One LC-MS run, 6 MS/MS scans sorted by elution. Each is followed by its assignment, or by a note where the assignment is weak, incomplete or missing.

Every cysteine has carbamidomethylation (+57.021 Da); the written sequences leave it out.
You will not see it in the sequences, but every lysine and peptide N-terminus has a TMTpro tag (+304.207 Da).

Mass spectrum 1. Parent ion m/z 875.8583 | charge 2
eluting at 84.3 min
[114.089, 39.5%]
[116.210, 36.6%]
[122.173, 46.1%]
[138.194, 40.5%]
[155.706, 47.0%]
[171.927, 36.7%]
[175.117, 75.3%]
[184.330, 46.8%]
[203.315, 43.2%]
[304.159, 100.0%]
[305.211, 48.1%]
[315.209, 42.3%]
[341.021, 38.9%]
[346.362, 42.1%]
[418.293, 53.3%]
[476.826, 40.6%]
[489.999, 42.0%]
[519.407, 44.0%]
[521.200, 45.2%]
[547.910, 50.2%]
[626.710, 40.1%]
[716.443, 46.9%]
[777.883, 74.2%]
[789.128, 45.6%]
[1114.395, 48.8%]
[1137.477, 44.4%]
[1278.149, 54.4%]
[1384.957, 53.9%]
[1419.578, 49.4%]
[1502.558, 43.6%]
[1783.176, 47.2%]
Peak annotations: no assignments
Putative peptide: unidentified

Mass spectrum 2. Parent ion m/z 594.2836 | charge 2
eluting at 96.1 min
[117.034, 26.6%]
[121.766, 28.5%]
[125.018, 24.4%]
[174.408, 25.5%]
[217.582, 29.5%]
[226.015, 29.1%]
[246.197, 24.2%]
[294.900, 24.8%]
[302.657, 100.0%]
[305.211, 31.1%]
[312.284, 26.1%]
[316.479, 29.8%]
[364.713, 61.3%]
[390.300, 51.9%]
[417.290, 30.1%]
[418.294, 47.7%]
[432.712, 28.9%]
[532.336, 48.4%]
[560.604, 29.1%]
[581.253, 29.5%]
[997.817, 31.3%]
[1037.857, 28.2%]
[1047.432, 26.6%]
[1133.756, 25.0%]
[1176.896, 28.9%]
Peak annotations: no assignments
Putative peptide: not identified

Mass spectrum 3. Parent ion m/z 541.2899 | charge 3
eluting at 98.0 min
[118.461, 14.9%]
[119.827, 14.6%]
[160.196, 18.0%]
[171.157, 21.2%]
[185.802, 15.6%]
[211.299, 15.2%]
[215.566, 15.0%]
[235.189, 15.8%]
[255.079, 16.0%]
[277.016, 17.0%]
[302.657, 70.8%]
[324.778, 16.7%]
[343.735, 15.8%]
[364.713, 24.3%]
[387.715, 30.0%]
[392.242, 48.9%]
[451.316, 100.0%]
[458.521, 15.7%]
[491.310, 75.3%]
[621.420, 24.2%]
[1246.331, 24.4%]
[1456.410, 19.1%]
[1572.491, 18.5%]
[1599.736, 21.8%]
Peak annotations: 451.316: y1, 621.420: y3, 392.242: b1, 491.310: b2
Putative peptide: SVVS(+79.97)DEGLK - 0.50

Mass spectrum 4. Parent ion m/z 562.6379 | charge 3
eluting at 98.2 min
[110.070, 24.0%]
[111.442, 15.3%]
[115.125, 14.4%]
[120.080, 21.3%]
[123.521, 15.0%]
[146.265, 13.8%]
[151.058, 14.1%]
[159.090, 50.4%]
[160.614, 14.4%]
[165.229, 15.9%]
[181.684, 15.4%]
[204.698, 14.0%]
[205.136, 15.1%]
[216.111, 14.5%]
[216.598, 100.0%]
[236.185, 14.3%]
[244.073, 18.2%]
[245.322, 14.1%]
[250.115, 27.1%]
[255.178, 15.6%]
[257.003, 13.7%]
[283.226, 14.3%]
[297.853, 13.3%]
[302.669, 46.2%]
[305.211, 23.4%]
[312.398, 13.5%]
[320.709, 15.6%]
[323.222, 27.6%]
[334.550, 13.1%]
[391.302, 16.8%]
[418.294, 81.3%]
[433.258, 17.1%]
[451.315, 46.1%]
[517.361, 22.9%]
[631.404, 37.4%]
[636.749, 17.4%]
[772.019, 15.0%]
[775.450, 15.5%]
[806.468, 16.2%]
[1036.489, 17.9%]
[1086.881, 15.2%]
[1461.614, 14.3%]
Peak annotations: 451.315: y1, 418.294: b1, 517.361: b2, 631.404: b4, 159.090: immonium W
Putative peptide: IVGGWECEK - 0.55

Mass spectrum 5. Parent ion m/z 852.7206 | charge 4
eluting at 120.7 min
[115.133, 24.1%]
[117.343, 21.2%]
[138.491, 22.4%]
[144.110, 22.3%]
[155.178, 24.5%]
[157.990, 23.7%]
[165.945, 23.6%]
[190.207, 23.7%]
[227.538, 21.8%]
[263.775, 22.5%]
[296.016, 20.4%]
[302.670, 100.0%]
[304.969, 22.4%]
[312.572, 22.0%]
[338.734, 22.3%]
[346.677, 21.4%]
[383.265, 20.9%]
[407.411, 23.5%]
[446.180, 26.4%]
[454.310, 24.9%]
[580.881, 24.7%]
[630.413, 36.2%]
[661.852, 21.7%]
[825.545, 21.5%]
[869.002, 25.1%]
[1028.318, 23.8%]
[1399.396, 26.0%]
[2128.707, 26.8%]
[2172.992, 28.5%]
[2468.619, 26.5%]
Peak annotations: 454.310: b3^2, 580.881: b6^2, 630.413: b7^2, 869.002: b11^2
Putative peptide: GLKPGVVYEGQLISIQQYGHQEVTR - 0.60

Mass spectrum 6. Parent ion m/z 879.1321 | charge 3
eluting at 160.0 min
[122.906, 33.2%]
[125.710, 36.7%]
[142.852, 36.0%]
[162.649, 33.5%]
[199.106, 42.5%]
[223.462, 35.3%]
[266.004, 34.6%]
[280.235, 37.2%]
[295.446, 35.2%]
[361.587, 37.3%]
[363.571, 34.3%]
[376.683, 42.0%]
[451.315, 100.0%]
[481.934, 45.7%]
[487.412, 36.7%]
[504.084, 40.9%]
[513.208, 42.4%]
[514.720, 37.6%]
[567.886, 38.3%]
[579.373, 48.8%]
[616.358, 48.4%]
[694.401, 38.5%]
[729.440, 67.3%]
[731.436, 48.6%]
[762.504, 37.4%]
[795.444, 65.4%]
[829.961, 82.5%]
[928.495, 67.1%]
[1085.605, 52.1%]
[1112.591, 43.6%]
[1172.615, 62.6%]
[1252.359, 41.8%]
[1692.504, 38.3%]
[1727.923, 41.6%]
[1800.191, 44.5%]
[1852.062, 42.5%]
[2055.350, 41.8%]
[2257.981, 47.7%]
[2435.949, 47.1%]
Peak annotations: 451.315: y1, 579.373: y2, 694.401: y3, 795.444: y4, 616.358: b3-98, 729.440: b4-98
Putative peptide: ELS(+79.97)LSSVTPTLSQLTDQK - 0.60; ELSLS(+79.97)SVTPTLSQLTDQK - 0.15; ELSLSS(+79.97)VTPTLSQLTDQK - 0.10
The peaks do not settle the modification site.

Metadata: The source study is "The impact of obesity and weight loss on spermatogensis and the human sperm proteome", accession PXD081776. This sample is of Homo sapiens origin. Obese participants were followed before and 3 and 6 months after bariatric surgery, and compared with normal-weight controls. Sperm and seminal fluid proteomes and phosphoproteomes were measured with TMT labelling. Digestion was done with trypsin. Fragmentation by HCD; spectra measured on Q Exactive.